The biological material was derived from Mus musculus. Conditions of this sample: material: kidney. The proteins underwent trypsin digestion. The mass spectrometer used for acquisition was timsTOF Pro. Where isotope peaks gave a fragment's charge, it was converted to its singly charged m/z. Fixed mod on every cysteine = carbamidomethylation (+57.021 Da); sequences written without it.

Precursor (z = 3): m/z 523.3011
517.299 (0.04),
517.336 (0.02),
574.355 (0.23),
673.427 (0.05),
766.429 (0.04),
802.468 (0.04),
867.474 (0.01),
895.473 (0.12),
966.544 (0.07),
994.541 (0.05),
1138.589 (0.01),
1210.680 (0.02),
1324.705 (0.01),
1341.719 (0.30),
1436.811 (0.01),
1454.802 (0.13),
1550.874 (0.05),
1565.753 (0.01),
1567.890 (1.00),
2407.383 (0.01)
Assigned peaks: 517.336 y5 | 574.355 y6 | 673.427 y7 | 802.468 y8 | 1210.680 y11 | 1341.719 y12 | 1454.802 y13 | 766.429 b6 | 895.473 b7 | 994.541 b8 | 1138.589 b10 | 1324.705 y12-NH3 | 867.474 a7 | 966.544 a8 | 517.299 precursor-H2O+++ | 1567.890 precursor
Putative peptide: LLMHGK(hib)EVGSIIGK - 0.90
Elemental formula: C70H122N18O20S
Theoretical neutral mass: 1566.8803 Da
Error: +0.7 ppm
Intensity explained: 96%
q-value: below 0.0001
Residues whose order the peaks leave open: H4-K6, I11-K14